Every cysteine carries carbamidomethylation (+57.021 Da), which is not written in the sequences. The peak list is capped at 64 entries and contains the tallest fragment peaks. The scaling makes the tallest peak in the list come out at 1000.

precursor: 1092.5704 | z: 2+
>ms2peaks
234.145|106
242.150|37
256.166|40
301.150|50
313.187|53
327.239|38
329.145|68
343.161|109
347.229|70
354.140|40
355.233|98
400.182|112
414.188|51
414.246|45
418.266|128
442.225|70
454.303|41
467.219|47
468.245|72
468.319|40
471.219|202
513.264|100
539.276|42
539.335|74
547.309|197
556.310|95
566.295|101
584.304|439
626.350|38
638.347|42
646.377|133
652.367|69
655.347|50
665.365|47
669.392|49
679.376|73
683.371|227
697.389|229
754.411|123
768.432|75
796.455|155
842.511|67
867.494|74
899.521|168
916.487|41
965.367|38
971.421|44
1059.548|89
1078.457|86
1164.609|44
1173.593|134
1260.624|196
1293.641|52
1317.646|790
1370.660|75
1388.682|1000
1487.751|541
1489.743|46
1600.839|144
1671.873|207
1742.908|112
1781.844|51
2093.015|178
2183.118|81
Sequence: IGGDVAALVAGSNCGPVVEALSK
Confidence: secure
PTMs: only the fixed ones | Precursor error: +0.3 ppm | Share of listed intensity explained: 71% | Bonds covered: 16 of 22 | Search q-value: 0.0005 | From protein: Electron transfer flavoprotein subunit alpha (NEMVEDRAFT_v1g181047, A7RR94) | Location: 54-76 | Protein's organism: Nematostella vectensis | Neutral mass: 2183.126 Da | Stretches of unproven order: I1-D4, G15-V17, S22-K23
Peak labels: 234.145 y_2 | 347.229 y_3 | 418.266 y_4 | 547.309 y_5 | 646.377 y_6 | 899.521 y_9 | 1059.548 y_10 | 1173.593 y_11 | 1260.624 y_12 | 1317.646 y_13 | 1388.682 y_14 | 1487.751 y_15 | 1600.839 y_16 | 1671.873 y_17 | 1742.908 y_18 | 343.161 b_4 | 442.225 b_5 | 513.264 b_6 | 584.304 b_7 | 697.389 b_8 | 796.455 b_9 | 867.494 b_10 | 566.295 b_7-H2O | 679.376 b_8-H2O | 556.310 a_7 | 669.392 a_8 | 242.150 internal-VAA | 256.166 internal-AAL | 329.145 internal-GGDV | 355.233 internal-VAAL

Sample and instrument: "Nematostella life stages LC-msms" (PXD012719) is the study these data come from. Sampled organism(s): Nematostella vectensis. The protease here was trypsin. For these measurements the instrument was Q Exactive. Multiply charged fragments may be listed at their singly charged m/z, since the data were charge-deconvoluted.